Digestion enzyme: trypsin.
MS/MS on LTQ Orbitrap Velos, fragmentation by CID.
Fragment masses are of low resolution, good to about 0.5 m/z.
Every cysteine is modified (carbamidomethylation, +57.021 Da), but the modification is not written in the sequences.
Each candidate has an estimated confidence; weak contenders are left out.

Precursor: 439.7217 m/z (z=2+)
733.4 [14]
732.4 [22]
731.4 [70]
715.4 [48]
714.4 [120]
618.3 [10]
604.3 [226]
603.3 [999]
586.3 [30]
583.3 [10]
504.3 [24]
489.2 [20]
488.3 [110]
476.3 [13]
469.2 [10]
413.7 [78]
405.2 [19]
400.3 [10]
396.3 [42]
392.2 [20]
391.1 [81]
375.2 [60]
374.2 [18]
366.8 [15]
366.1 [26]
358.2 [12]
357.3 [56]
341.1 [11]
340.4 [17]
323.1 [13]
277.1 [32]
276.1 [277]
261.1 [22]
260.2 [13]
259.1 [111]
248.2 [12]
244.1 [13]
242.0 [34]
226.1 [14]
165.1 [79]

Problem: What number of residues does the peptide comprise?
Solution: The peptide has 7 residues.

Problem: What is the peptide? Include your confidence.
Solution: FQDLNNK
Est. probability: 90%

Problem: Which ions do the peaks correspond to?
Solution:
y2 261.1
y3 375.2
y4 488.3
y5 603.3
y6 731.4
b2 276.1
b3 391.1
b4 504.3
b5 618.3
y5-NH3 586.3
b2-NH3 259.1
b6-H2O or y6-NH3 714.4
b3 isotope 392.2
y4 isotope 489.2
y5 isotope 604.3

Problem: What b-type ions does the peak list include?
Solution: b2, b3, b4 and b5.